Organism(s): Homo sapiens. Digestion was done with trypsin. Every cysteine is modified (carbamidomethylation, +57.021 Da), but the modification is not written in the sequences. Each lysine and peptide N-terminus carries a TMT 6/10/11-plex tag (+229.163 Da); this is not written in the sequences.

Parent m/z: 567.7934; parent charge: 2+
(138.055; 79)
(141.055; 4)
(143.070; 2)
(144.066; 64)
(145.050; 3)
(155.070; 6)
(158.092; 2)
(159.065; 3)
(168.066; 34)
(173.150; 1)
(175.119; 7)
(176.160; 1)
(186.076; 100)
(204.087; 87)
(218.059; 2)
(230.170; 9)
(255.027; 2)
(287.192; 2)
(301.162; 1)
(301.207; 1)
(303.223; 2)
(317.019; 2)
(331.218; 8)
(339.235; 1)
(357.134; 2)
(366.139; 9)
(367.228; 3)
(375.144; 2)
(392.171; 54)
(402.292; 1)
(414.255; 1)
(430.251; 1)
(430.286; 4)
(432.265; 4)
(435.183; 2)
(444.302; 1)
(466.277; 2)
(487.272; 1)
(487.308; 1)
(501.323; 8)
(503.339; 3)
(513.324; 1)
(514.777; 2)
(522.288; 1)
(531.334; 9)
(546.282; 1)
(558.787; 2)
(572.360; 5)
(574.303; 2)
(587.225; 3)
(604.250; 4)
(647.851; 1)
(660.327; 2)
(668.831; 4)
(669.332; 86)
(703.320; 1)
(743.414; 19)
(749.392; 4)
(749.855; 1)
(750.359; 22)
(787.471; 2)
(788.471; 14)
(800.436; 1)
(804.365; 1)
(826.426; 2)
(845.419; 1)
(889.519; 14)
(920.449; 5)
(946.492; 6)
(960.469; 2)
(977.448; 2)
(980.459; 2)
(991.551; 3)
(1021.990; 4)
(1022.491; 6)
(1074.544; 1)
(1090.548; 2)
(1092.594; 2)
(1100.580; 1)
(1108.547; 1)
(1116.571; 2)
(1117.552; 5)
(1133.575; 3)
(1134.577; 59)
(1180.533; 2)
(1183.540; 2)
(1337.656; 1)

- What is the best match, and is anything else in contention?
  TTVPDGCR (99%)

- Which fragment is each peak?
  1134.577 -> precursor, 392.171 -> y3, 743.414 -> b5, 230.170 -> tag ion, 531.334 -> b3, 331.218 -> b1, 175.119 -> y1, 432.265 -> b2, 604.250 -> y5, 503.339 -> a3, 587.225 -> y5-NH3, 558.787 -> precursor-H2O++, 375.144 -> y3-NH3, 303.223 -> a1, 960.469 -> b7, 158.092 -> y1-NH3, 703.320 -> y6, 513.324 -> b3-H2O, 800.436 -> b6, 414.255 -> b2-H2O, 804.365 -> y7

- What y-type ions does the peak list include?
  y1, y3, y5, y6 and y7.

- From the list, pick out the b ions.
  b1, b2, b3, b5, b6 and b7.

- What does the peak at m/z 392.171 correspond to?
  The peak at m/z 392.171 comes from y3, that is, the last 3 residues (GCR), charge 1+.

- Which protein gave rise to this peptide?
  Retinoic acid-induced protein 3 (GPRC5A, Q8NFJ5), residues 3 to 10.